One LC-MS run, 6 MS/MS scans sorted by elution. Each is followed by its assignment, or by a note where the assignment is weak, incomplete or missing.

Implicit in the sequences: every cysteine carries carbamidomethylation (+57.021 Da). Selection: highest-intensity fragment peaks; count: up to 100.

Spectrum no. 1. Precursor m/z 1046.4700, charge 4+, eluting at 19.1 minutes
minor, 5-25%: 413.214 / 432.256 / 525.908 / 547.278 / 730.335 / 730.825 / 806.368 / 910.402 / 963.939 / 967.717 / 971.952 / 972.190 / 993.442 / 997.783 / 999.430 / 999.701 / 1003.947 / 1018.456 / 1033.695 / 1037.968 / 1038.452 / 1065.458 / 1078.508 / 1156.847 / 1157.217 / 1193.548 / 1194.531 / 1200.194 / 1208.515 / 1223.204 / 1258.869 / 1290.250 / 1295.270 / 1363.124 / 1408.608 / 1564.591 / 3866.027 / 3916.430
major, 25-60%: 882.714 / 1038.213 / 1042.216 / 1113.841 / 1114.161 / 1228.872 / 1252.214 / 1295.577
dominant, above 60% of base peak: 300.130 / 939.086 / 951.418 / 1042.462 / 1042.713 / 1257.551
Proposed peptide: NGQISSEEPKQEEEREQGSDEISHHEKMEEEDKER
Conf.: possible, 60%
Also possible: none found
Fragment matches:
y3	432.256
y4	547.278
y8	1065.458
y9	1193.548
y11++	730.335
y25+++	1038.452
y31+++	1257.551
b3	300.130
b4	413.214
parent-NH3++++	1042.216
parent-NH3++++ isotope	1042.462
parent-NH3++++ 2nd isotope	1042.713

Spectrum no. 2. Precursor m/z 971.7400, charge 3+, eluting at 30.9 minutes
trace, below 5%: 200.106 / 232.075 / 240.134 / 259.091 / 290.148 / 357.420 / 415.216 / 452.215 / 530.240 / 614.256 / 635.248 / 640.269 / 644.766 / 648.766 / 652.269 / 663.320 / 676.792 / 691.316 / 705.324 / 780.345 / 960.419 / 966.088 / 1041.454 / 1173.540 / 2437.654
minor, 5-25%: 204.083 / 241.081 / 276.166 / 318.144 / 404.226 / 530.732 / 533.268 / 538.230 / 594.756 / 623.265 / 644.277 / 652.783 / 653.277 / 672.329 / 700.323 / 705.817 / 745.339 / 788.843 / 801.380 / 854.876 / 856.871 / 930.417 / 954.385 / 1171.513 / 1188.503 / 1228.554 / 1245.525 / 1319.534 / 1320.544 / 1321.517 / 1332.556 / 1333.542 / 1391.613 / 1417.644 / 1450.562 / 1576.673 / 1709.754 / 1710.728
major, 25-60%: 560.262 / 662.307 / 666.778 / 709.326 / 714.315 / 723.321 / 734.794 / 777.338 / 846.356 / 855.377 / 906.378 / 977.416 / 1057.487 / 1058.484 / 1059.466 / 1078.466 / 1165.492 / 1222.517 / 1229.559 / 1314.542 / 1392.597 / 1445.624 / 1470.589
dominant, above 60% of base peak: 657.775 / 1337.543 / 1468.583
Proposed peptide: KREEEEEEEGSIMN[Deamidated]GSTAEDEEQTR
Conf.: confident, 99%
Also possible: none found
Chemical formula: C113H181N33O55S
Precursor error: -4.1 ppm
Source protein: Nexilin (NEXN, Q0ZGT2)
Fragment matches:
y2	276.166
y3	404.226
y4	533.268
y5	662.307
y6	777.338
y7	906.378
y8	977.416
y9	1078.466
y10	1165.492
y11	1222.517
y12	1337.543
y13	1468.583
y13++	734.794
b5	672.329
b6	801.380
b7	930.417
b8	1059.466
b9	1188.503
b9++	594.756
b10	1245.525
b10++	623.265
b11	1332.556
b11++	666.778
b12	1445.624
b12++	723.321
b13	1576.673
b13++	788.843
b14++	846.356
b23++	1319.534
y9-H2O++	530.732
y13-H2O	1450.562
b8-H2O	1041.454
b10-H2O++	614.256
b11-H2O	1314.542
b11-H2O++	657.775
b12-H2O++	714.315
a12	1417.644
int EE-H2O	241.081
int EE	259.091

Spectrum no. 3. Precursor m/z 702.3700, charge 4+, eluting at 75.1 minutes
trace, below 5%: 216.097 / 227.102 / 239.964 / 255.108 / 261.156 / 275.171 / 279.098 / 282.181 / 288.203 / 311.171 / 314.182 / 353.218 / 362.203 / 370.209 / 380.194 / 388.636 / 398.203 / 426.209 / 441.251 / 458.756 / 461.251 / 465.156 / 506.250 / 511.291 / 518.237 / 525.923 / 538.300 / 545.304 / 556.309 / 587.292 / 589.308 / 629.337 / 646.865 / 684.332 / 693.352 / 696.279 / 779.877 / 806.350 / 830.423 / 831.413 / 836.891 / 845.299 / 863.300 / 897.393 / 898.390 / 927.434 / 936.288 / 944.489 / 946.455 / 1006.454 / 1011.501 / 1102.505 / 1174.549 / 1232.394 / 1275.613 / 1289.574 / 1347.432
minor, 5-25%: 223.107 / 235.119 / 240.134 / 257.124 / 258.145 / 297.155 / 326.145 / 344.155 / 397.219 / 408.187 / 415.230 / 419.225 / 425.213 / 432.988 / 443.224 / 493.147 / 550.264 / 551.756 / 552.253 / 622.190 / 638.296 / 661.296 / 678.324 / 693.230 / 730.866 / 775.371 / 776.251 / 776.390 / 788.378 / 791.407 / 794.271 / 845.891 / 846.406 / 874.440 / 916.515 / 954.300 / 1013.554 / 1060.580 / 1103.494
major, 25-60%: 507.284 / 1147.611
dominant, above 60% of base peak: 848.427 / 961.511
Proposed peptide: [Carbamyl]-QTRRFDEGKLKAGQ[Deamidated]SVIGLQMGTNK
Conf.: possible, 40%
Also possible: [Carbamyl]-Q[Deamidated]TRRFDEGKLKAGQSVIGLQMGTNK - unlikely, 30%; [Carbamyl]-QTRRFDEGKLKAGQSVIGLQMGTNK picked at isotope +1 - unlikely, 20%
Source protein: Calponin-3 (CNN3, Q15417)
Fragment matches (top candidate):
y2	261.156
y3	362.203
y4	419.225
y5	550.264
y6	678.324
y7	791.407
y8	848.427
y9	961.511
y10	1060.580
y11	1147.611
b14++	830.423
y6-NH3	661.296
y9-NH3	944.489
b2-H2O	255.108

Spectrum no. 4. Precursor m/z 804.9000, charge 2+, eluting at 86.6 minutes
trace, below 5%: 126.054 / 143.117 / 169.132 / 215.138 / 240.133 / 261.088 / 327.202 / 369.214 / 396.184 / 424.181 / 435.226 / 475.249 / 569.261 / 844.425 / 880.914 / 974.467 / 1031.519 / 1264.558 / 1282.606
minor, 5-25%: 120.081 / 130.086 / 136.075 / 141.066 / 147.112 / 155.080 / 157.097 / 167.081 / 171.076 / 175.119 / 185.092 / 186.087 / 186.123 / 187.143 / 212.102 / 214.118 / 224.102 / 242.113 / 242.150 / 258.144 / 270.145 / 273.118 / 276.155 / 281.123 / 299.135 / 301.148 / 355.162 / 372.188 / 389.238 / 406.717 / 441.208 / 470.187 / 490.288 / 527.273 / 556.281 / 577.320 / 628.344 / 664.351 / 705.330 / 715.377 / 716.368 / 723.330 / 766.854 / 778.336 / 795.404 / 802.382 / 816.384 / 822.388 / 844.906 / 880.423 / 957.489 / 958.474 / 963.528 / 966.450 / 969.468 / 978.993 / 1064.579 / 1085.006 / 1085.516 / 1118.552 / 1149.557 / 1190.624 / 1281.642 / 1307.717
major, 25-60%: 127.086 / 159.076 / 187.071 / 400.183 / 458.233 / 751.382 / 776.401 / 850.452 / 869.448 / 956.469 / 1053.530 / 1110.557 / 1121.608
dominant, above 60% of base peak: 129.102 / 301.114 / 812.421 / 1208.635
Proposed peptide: DANVSGTLVSSSTLEK picked at isotope +1
Conf.: probable, 85%
Also possible: none found
Chemical formula: C66H114N18O28
Source protein: PRKC apoptosis WT1 regulator protein (PAWR, Q96IZ0)
Fragment matches:
y1	147.112
y2	276.155
y3	389.238
y4	490.288
y5	577.320
y6	664.351
y7	751.382
y8	850.452
y9	963.528
y10	1064.579
y11	1121.608
y12	1208.635
y13	1307.717
b2	187.071
b3	301.114
b4	400.183
y1-H2O	129.102
y1-NH3	130.086
y2-H2O	258.144
y12-H2O	1190.624
b5-NH3	470.187
a2	159.076
a3	273.118
a4	372.188
parent-H2O++	795.404

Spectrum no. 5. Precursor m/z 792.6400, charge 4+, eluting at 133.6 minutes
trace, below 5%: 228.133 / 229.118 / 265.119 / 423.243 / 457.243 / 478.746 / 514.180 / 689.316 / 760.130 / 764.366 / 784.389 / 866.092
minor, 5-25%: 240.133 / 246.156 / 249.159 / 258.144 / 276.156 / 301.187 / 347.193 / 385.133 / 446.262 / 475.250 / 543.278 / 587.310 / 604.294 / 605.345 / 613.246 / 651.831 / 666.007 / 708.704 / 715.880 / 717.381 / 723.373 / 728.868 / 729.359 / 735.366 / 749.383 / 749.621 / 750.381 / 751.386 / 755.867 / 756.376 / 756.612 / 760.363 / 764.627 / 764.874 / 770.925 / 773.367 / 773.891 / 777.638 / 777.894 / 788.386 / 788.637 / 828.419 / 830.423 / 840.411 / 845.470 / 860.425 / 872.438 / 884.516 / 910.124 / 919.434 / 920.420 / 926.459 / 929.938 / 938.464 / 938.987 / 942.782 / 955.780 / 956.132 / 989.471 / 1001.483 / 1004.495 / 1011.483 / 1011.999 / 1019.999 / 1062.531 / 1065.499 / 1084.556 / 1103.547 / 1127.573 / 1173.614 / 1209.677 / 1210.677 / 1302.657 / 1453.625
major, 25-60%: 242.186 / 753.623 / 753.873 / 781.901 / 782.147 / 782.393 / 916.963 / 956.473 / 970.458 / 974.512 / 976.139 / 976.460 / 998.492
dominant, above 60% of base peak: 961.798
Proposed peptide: LKGTEDEVEK[Carbamyl]YSESVKEAQEKLEQAEK
Conf.: likely, 65%
Also possible: LKGTEDEVEKYSESVK[Carbamyl]EAQEKLEQAEK - unlikely, 20%
Source protein: Tropomyosin beta chain (TPM2, P07951)
Fragment matches (top candidate):
y2	276.156
y3	347.193
y4	475.250
y5	604.294
y6	717.381
y7	845.470
y7++	423.243
y8	974.512
y10	1173.614
y10++	587.310
y11	1302.657
y11++	651.831
y12++	715.880
y16++	916.963
y17++	998.492
y17+++	666.007
y25+++	976.139
b2	242.186
b7	773.367
b8	872.438
b9	1001.483
y2-H2O	258.144
y4-H2O	457.243
y9-H2O	1084.556
y9-NH3++	543.278
b17-NH3++	989.471
parent-NH3++++	788.386
parent-NH3++++ isotope	788.637

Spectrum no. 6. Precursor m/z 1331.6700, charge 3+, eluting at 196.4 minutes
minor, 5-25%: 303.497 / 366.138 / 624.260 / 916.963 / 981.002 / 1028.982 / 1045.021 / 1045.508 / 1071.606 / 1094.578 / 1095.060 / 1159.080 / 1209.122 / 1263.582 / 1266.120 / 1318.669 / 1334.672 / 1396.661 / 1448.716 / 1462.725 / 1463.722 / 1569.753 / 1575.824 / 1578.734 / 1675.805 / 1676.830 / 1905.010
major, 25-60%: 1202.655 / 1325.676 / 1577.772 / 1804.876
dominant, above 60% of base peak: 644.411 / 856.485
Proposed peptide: VHEEEIRELQAQLQEQQVQVEMDMSKPDLTAALR picked at isotope +1
Conf.: likely, 70%
Also possible: VHEEEIRELQAQLQEQQ[Deamidated]VQVEMDMSKPDLTAALR - unlikely, 10%; VHEEEIRELQAQLQEQ[Deamidated]QVQVEMDMSKPDLTAALR - unlikely, 5%
Source protein: Desmin (DES, P17661)
Fragment matches (top candidate):
y6	644.411
y8	856.485
y10	1071.606
y11	1202.655
y13	1448.716
y14	1577.772
y15	1676.830
y16	1804.876
b5	624.260
b11	1334.672
b12	1462.725
b13	1575.824
b15++	916.963
b16++	981.002
b17++	1045.021
parent-NH3+++	1325.676
b12 isotope	1463.722

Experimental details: Sample origin: Homo sapiens. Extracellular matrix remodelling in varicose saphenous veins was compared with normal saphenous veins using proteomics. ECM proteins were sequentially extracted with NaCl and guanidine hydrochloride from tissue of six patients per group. Sample conditions: material: saphenous vein tissue; clinical group: normal saphenous vein; extract: 4 M guanidine hydrochloride extract. Protein digestion was performed with trypsin. Fragmentation was done with HCD.